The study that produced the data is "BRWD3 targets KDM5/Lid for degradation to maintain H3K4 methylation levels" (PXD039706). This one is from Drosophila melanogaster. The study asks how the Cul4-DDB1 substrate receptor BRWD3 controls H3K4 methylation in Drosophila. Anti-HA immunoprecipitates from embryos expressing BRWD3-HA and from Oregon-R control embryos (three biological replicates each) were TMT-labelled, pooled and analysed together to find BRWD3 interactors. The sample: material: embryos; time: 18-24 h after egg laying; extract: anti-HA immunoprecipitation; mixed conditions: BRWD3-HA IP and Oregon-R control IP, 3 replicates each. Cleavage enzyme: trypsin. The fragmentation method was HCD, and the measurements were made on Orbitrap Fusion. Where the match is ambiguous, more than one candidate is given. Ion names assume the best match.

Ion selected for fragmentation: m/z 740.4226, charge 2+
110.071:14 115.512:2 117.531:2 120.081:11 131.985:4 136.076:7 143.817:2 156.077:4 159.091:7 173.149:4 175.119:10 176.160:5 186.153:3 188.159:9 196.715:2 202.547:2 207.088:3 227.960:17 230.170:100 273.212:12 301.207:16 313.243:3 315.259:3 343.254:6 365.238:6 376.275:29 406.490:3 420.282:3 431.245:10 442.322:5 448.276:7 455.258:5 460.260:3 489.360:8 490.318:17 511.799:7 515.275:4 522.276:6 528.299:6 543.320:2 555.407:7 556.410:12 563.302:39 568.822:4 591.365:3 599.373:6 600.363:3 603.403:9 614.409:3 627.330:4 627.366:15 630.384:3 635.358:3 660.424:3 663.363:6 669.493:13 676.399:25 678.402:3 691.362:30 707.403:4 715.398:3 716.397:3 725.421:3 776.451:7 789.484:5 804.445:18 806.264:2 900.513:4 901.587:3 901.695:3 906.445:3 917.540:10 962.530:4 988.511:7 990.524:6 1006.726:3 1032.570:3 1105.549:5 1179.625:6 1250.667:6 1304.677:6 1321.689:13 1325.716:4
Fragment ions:
120.081,immonium F
159.091,immonium W
230.170,tag ion
273.212,a1
301.207,b1
376.275,y1
420.282,a2
448.276,b2
490.318,y2
563.302,b3
663.363,a4
676.399,y3
691.362,b4
776.451,a5
789.484,y4
804.445,b5
900.513,y5-NH3
917.540,y5
962.530,a6
990.524,b6
1032.570,y6
1179.625,y7
Leading candidate: [TMT6plex]-AFDQIWNK[TMT6plex] - confident, 99%
Theoretical neutral mass: 1478.8287 Da
Precursor error: +1.3 ppm
Backbone bonds with an ion: 7 of 7
Stretches of unproven order: none